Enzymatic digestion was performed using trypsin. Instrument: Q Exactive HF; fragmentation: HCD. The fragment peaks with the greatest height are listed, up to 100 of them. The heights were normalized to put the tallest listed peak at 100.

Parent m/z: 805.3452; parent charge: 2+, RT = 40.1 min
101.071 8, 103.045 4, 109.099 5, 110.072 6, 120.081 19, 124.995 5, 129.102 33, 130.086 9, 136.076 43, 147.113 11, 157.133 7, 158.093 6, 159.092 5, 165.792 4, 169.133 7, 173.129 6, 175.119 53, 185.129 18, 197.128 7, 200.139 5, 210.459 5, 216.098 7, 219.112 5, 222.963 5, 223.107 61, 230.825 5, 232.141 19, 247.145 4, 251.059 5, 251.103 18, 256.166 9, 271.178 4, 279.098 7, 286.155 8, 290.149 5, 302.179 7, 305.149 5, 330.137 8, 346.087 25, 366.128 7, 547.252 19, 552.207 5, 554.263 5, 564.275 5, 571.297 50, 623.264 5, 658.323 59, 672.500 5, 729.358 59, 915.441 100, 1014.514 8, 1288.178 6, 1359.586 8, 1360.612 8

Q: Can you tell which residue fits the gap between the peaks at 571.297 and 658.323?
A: The match is serine (S): gap 87.026, residue mass 87.032.

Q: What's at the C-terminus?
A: R = arginine.

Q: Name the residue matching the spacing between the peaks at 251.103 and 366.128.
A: They sit 115.025 apart, and that matches aspartate (D) (residue mass 115.027).

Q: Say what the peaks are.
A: 136.076: immonium Y, 158.093: y1-17, 159.092: immonium W, 175.119: y1, 223.107: a2, 251.103: b2, 279.098: YD internal, 286.155: y3-17, 346.087: DDD internal, 366.128: b3, 554.263: y7-17, 571.297: y7, 658.323: y8, 729.358: y9, 915.441: y10, 1014.514: y11, 1359.586: y14

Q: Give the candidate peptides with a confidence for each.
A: SYDDDVWASPGGGGAR
Confidence: confident, 99%
Other contenders: nothing close

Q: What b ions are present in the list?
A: b2 and b3.

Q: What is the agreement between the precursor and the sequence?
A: The calculated m/z comes out at 805.3475, for an error of -2.9 ppm.

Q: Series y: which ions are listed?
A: y1, y7, y8, y9, y10, y11 and y14.

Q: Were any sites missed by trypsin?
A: None present.